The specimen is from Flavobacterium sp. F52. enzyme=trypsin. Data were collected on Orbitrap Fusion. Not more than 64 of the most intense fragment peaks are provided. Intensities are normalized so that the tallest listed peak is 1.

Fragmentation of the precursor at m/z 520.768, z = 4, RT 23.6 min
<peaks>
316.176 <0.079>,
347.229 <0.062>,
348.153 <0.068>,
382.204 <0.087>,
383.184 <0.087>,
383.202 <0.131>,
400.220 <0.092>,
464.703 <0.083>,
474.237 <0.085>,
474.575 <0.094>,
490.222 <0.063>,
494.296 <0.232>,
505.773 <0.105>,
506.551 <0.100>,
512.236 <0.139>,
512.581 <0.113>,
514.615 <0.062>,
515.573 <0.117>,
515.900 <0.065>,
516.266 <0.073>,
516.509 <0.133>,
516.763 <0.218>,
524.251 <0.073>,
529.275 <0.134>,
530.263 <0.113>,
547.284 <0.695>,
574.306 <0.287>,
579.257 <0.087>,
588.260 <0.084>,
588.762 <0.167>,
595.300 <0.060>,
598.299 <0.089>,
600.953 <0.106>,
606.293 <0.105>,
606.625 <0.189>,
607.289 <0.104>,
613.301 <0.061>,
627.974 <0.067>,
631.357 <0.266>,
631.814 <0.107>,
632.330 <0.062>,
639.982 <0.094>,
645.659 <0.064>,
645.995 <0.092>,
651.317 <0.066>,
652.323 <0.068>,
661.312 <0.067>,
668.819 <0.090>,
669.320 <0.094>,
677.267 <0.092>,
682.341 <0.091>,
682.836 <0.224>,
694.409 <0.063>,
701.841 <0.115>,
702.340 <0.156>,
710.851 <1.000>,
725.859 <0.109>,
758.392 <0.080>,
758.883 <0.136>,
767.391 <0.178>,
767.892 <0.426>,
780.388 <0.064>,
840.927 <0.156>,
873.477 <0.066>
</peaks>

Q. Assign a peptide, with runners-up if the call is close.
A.
- KAAEFLGTDHHEIHFTVK 99%

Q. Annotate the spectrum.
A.
y5 2+	316.18
y3	347.23
AEF internal	348.15
b4-H2O	382.20
y9 3+	383.20
b4	400.22
y12 3+	474.24
y12 3+ M+1	474.58
y4	494.30
y8 2+	505.77
prec-H2O 4+	516.27
prec-NH3 4+	516.51
prec-NH3 4+ M+1	516.76
b5-H2O	529.28
b5-NH3	530.26
b5	547.28
y9 2+	574.31
b11-H2O 2+	595.30
y5	631.36
y10 2+	631.81
y17 3+	651.32
b12 2+	668.82
b12 2+ M+1	669.32
y11 2+	682.34
y12-H2O 2+	701.84
y12-NH3 2+	702.34
y12 2+	710.85
y13-H2O 2+	758.39
y13-NH3 2+	758.88
y13 2+	767.39
y14 2+	840.93
y7	873.48